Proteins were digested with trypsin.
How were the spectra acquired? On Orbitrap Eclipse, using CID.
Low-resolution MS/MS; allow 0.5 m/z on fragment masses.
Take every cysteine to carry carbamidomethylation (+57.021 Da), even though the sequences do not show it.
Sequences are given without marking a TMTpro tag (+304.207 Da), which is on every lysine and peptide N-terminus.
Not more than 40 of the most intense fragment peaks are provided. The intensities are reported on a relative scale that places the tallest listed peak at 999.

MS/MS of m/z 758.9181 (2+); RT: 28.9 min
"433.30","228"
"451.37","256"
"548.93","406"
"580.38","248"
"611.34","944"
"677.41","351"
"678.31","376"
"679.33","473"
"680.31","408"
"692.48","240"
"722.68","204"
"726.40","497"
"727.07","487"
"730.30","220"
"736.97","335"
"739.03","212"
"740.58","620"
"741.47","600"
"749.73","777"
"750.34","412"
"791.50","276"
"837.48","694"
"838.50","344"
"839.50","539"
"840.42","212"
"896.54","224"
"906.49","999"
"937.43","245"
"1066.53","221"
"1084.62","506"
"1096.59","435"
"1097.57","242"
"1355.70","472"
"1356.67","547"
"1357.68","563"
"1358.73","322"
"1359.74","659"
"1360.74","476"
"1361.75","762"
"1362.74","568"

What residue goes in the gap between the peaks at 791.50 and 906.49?
Observed difference: 114.99. Matching residue: aspartate (D). Residue mass: 115.03.

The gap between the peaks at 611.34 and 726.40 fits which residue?
The gap comes to 115.06. The residue that fits is aspartate (D), residue mass 115.03.

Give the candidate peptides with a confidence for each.
#1 QSTAVDCK, very strong, 99%

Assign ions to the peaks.
906.49 b6+ | 611.34 y2+ | 749.73 prec-H2O++ | 1084.62 y7+ | 726.40 y3+ | 791.50 b5+ | 451.37 y1+ | 692.48 b4+ | 433.30 b1+ | 896.54 y5+ | 1066.53 b7+

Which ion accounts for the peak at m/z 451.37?
m/z 451.37 is due to y1+, that is, the last residue (K), charge 1+.

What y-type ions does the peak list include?
y1, y2, y3, y5 and y7.